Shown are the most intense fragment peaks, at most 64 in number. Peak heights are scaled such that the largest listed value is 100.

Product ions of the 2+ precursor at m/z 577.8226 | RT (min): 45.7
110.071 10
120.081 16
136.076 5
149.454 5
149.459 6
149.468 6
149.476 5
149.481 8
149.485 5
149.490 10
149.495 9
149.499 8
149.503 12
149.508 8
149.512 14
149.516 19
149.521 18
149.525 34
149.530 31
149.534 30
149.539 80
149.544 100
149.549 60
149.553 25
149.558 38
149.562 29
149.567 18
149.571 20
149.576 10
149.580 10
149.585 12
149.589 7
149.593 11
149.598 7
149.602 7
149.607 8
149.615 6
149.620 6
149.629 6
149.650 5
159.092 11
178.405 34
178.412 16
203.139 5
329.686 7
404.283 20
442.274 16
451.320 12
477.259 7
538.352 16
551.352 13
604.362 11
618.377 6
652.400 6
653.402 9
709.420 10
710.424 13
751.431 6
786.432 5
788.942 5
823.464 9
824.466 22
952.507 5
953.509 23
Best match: [TMTpro]-VFTGNELA - leaning, 70%
Precursor neutral mass: 1153.631 Da
Peak annotations:
F immonium	120.081
y2	203.139
b1	404.283
b2	551.352
b3	652.400
b4	709.420
b5	823.464
b6	952.507

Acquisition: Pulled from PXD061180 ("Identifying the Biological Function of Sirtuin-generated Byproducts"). The sample was taken from Homo sapiens. The sample: strain: HCT116; material: cell lysate; extract: soluble fraction after 48-58 °C heat gradient; multiplexed treatments: water control, O-acetyl-ADP-ribose, ADP-ribose, nicotinamide, NAD, AMP (1 mM each). Proteins were proteolysed with trypsin. Mass spectrometer: Orbitrap Fusion Lumos. Fragmentation method: HCD.